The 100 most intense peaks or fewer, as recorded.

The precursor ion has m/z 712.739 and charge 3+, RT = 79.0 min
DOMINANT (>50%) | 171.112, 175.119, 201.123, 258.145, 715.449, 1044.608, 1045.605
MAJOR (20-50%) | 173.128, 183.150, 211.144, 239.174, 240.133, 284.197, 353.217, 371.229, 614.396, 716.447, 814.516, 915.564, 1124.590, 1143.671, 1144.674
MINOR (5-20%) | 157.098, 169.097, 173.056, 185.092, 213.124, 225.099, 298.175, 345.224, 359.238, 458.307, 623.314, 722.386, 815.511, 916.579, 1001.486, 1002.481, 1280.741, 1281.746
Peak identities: 175.119 (y1 +R) | 345.224 (y3 +AV) | 458.307 (y4 +L) | 614.396 (y6 +GV) | 715.449 (y7 +T) | 814.516 (y8 +V) | 915.564 (y9 +T) | 1044.608 (y10 +E) | 1143.671 (y11 +V) | 1280.741 (y12 +H) | 171.112 (b2 +LG) | 284.197 (b3 +L) | 371.229 (b4 +S) | 353.217 (b4-H2O) | 157.098 (internal GV) | 173.128 (internal LS-CO) | 183.150 (internal PL-CO) | 185.092 (internal SP) | 201.123 (internal LS) | 211.144 (internal PL) | 225.099 (internal SH) | 240.133 (internal GLS-H2O) | 258.145 (internal GLS) | 298.175 (internal LSP) | 623.314 (internal PLSTSH) | 716.447 (y7 M+1) | 1045.605 (y10 M+1) | 1144.674 (y11 M+1) | 1281.746 (y12 M+1)
Best hit: LGLSPLSTSHVETVTGVLAVR
Probability: 0.99
Formula: C94H162N26O30
Bond coverage: 13 of 20
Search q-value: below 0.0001
Observed mass: 2135.195 Da
Stretches of unproven order: L1-G2, P5-S9, G16-V17, A19-V20

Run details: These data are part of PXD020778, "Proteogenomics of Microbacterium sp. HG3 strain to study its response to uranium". Sample organism: Microbacterium sp. Sample conditions: strain: HG3. The proteins had been digested by trypsin. MS instrument: Q Exactive HF.